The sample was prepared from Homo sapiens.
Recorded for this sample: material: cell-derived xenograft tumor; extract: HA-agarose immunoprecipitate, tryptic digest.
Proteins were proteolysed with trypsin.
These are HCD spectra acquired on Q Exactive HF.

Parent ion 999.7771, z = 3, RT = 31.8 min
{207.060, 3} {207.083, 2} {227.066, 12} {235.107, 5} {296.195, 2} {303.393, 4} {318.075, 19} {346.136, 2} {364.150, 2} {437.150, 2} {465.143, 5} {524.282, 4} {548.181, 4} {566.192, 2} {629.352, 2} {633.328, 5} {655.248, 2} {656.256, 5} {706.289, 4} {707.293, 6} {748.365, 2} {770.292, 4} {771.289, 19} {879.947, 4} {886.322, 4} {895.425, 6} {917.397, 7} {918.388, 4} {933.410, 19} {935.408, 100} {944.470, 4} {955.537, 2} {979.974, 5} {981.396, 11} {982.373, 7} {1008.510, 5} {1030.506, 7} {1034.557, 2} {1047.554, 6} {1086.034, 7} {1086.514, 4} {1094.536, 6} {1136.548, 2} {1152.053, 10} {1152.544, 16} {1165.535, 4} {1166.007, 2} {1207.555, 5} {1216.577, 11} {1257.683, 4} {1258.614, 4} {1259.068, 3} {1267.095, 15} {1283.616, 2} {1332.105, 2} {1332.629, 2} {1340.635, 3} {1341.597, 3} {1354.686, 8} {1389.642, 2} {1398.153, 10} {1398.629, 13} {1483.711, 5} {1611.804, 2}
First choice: (+42.01)-C(+57.02)DFTEDQTAEFKEAFQLFDRTGDGK
Conf.: very high, 99%
Runners-up: none
PTMs: acetylation on the N-terminus and carbamidomethylation on C1; Precursor mass error: -1.3 ppm; Matched intensity: 39%; Cleavages seen: 19 of 24; Protein: Myosin light polypeptide 6 (MYL6, P60660); Location: 2-26
Ions assigned: 318.075 is b2, 1152.544 is y20^2 isotope, 1267.095 is y22^2, 1216.577 is y21^2, 1398.153 is y24^2, 1152.053 is y20^2, 1354.686 is y12, 1086.034 is y19-NH3^2, 1030.506 is y18^2, 895.425 is y8, 1094.536 is y19^2, 1008.510 is y9, 1483.711 is y13, 1207.555 is y21-H2O^2, 465.143 is b3, 633.328 is y6, 979.974 is y17^2, 944.470 is y16^2, 548.181 is b4-H2O, 879.947 is y15^2, 1340.635 is y23^2, 1283.616 is y11, 1332.105 is y23-NH3^2, 1389.642 is y24-NH3^2, 566.192 is b4, 437.150 is a3, 1136.548 is y10, 364.150 is DFT internal, 748.365 is y7, 1611.804 is y14